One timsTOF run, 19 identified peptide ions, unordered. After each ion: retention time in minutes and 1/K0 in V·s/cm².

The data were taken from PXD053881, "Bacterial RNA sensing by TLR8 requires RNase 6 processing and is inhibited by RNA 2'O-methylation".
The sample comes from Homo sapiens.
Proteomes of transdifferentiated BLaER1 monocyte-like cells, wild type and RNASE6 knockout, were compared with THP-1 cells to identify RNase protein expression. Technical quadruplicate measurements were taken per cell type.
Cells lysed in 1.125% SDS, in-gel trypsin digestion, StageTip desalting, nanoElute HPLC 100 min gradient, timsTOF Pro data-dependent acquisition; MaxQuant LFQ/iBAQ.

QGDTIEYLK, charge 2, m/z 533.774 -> 1/K0 0.864, RT 30.6 min
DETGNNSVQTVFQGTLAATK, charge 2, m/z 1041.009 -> 1/K0 1.157, RT 71.1 min
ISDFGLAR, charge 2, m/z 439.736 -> 1/K0 0.785, RT 37.0 min
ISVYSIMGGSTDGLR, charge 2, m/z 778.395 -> 1/K0 1.060, RT 73.3 min
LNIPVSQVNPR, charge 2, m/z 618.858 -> 1/K0 0.916, RT 44.6 min
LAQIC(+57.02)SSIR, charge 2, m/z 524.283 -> 1/K0 0.846, RT 26.8 min
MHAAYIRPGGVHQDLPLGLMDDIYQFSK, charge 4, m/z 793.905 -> 1/K0 1.000, RT 82.2 min
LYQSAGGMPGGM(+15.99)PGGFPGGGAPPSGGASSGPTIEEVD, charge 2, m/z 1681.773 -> 1/K0 1.481, RT 79.8 min
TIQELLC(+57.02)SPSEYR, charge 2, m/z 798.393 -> 1/K0 1.032, RT 62.8 min
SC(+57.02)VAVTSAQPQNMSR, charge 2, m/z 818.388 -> 1/K0 1.035, RT 23.8 min
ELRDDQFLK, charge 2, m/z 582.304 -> 1/K0 0.900, RT 28.6 min
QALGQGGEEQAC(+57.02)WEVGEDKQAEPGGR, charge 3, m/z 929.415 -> 1/K0 1.071, RT 39.8 min
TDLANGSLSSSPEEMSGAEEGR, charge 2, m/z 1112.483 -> 1/K0 1.178, RT 45.1 min
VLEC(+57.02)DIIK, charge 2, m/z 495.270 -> 1/K0 0.844, RT 36.2 min
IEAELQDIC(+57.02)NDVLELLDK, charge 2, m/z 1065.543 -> 1/K0 1.228, RT 95.2 min
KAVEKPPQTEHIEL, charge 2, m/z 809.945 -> 1/K0 1.032, RT 24.7 min
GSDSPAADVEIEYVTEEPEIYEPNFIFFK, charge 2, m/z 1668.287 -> 1/K0 1.490, RT 92.1 min
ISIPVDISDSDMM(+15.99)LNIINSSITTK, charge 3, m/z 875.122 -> 1/K0 0.980, RT 93.6 min
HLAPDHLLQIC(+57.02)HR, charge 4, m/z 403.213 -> 1/K0 0.741, RT 31.7 min